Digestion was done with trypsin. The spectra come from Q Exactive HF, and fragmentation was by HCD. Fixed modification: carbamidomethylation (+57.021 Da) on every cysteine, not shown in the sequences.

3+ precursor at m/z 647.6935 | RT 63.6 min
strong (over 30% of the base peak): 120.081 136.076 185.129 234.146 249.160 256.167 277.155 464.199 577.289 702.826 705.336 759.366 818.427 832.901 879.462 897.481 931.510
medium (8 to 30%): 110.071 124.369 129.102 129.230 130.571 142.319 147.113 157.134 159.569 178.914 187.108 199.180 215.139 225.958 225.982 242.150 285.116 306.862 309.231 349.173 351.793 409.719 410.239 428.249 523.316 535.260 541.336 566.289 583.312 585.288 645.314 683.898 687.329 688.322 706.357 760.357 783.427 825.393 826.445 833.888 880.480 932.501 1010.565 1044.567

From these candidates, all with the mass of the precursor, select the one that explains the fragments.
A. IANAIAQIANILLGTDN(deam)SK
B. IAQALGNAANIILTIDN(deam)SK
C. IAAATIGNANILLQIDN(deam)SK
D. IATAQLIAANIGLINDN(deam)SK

IAAATIGNANILLQIDN(deam)SK, option C.

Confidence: 0.99
Marked peaks:
  129.102 y1-H2O
  147.113 y1
  157.134 a2
  185.129 b2
  215.139 internal-TI
  234.146 y2
  242.150 internal-LQ
  256.167 b3
  349.173 y3
  409.719 y7++
  410.239 b5-H2O
  428.249 b5
  464.199 y4
  541.336 b6
  577.289 y5
  687.329 y6-H2O
  688.322 y6-NH3
  705.336 y6
  818.427 y7
  879.462 b10-H2O
  897.481 b10
  931.510 y8
  1010.565 b11